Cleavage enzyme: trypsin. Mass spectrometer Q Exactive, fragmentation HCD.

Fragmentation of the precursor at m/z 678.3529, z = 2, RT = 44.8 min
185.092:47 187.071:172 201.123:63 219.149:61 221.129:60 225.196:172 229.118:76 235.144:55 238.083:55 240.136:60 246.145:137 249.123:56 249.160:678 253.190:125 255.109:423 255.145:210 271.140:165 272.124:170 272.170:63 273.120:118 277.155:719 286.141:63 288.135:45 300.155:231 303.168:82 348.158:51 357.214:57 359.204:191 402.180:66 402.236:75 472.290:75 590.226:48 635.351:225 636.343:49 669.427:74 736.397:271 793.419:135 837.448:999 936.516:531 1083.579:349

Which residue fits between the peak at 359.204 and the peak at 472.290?
Gap: 113.086 | Match: leucine or isoleucine (L/I) | Residue mass: 113.084

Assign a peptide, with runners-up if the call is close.
NGTFVTTYLSPR (prob. 0.99)

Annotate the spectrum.
185.092 -> int SP | 201.123 -> int VT | 221.129 -> int TF-CO | 249.123 -> int TF | 249.160 -> int YL-CO | 255.109 -> b3-H2O | 255.145 -> y2-NH3 | 272.170 -> y2 | 273.120 -> b3 | 277.155 -> int YL | 359.204 -> y3 | 402.180 -> b4-H2O | 472.290 -> y4 | 635.351 -> y5 | 736.397 -> y6 | 837.448 -> y7 | 936.516 -> y8 | 1083.579 -> y9

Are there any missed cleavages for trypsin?
Zero.

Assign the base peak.
The m/z 837.448 peak is y7, meaning the last 7 residues (TTYLSPR), charge 1+.

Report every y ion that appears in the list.
y2, y3, y4, y5, y6, y7, y8 and y9.